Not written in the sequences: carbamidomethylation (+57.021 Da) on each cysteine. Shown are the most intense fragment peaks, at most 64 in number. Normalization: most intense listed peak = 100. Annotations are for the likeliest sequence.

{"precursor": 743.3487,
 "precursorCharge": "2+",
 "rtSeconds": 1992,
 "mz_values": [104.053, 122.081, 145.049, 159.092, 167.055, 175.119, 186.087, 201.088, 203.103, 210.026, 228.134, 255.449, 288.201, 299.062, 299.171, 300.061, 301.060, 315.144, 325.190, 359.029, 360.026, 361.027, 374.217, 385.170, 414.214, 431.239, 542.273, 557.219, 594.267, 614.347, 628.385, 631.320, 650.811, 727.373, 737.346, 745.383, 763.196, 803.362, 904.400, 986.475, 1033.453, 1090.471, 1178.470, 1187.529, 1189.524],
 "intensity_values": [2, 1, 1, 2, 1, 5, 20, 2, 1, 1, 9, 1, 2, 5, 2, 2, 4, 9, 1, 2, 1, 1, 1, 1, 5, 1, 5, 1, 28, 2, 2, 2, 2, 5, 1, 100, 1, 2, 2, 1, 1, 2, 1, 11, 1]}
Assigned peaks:
594.267 y11 2+
186.087 b2
1187.529 y11
175.119 y1
299.171 b3
631.320 y5
650.811 y12 2+
1090.471 y10
288.201 y2
803.362 y7
1033.453 y9
557.219 PGETGN[Deamidated] internal
385.170 PGET internal
Proposed peptides:
* GQLPGETGN[Deamidated]NDNLR: 80%
* GQLPGETGNNDN[Deamidated]LR: 10%
* GQLPGETGNN[Deamidated]DNLR: 5%
From protein: Urease subunit alpha (ureC, P73061); Residues: 388-401

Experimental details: The sample derives from Synechocystis sp. PCC 6803 substr. GT-S. Experimental condition: treatment: BS3 chemical cross-linking. The digest was prepared with trypsin. Instrument = Q Exactive HF.